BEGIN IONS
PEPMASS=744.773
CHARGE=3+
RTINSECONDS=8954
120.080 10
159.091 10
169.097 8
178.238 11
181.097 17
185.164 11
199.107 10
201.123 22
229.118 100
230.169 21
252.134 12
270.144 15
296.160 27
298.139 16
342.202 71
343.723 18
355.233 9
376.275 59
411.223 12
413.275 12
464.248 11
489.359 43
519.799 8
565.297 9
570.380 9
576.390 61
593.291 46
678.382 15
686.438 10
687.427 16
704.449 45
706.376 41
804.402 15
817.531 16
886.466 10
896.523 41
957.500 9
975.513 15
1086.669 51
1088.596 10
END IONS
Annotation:
169.097,int. PA
181.097,int. PT-18
199.107,int. PT
201.123,a2
229.118,b2
230.169,whole tag
252.134,int. TPA-18
270.144,int. TPA
296.160,int. PPT
298.139,int. PAE
342.202,b3
343.723,y4-18^2
376.275,y1
411.223,int. PAEI
464.248,int. PPTPA
489.359,y2
576.390,y3
593.291,int. PPTPAE
686.438,y4-18
687.427,y4-17
704.449,y4
817.531,y5
896.523,y15^2
1086.669,y8
ID: VELVPPTPAEIPTAIQSLK[+229.1629] (99%)
Modified residues: a TMT 6/10/11-plex tag on K19 | Elemental formula: C100[13C]4H175N22[15N]O30 | Monoisotopic mass: 2231.2980 Da | Bond coverage: 9 of 18 | From protein: ATP synthase subunit g, mitochondrial (ATP5MG, A0ABI8A946) | Measured neutral mass: 2231.297 Da

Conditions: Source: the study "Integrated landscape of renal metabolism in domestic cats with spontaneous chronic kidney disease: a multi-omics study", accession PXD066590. The sample was obtained from Felis catus. Experimental condition: material: kidney cortex. Digestion: trypsin. For these measurements the instrument was Orbitrap Fusion Lumos.